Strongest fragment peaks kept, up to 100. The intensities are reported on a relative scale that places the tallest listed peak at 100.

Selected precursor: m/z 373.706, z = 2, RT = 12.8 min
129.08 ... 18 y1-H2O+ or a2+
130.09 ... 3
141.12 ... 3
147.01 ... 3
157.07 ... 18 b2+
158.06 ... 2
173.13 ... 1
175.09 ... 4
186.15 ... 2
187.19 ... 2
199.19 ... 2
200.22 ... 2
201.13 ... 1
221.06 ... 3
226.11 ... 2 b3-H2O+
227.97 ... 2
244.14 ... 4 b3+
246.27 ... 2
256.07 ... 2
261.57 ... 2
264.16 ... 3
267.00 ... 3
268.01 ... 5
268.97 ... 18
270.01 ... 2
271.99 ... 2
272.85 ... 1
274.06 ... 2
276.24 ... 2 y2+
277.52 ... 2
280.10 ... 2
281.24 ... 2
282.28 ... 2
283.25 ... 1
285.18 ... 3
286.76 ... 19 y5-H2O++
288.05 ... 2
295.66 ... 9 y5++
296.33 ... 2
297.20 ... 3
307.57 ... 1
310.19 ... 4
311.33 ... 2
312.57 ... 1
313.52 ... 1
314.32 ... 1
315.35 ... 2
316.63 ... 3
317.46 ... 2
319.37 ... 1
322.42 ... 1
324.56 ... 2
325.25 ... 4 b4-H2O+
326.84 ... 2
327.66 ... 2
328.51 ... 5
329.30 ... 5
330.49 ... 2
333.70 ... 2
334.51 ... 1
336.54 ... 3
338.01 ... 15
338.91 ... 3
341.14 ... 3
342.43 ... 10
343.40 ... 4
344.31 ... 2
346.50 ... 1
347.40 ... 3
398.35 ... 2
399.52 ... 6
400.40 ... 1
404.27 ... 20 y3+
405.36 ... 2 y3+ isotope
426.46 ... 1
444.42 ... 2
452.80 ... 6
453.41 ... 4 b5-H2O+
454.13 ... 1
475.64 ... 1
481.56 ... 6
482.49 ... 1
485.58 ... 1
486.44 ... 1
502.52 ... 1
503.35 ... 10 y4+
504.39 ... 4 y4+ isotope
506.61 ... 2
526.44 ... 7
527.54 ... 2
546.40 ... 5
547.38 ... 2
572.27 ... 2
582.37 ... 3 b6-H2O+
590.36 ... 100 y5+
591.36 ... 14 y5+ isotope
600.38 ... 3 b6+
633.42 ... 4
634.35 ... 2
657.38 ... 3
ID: GVSVKEQ (very strong)
Modifications: none | Molecular formula: C31H55N9O12 | Matched intensity: 50% | Bond coverage: 5 of 6 | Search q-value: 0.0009 | From protein: Advanced glycosylation end product-specific receptor (AGER, Q15109) | Protein positions: 170-176 | Species: Homo sapiens | Cleavage: one end was not made by the enzyme | Residues whose order the peaks leave open: G1-V2

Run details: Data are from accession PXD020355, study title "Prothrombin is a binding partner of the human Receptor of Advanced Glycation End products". Source species: Homo sapiens. Recorded for this sample: material: plasma; extract: pull-down eluate, SDS-PAGE gel band, trypsin and chymotrypsin in-gel digest; fraction: gel spot 36. Enzyme: trypsin. Fragment spectra were generated by CID and measured on LTQ Orbitrap. MS2 resolution: low (0.5 m/z tolerance).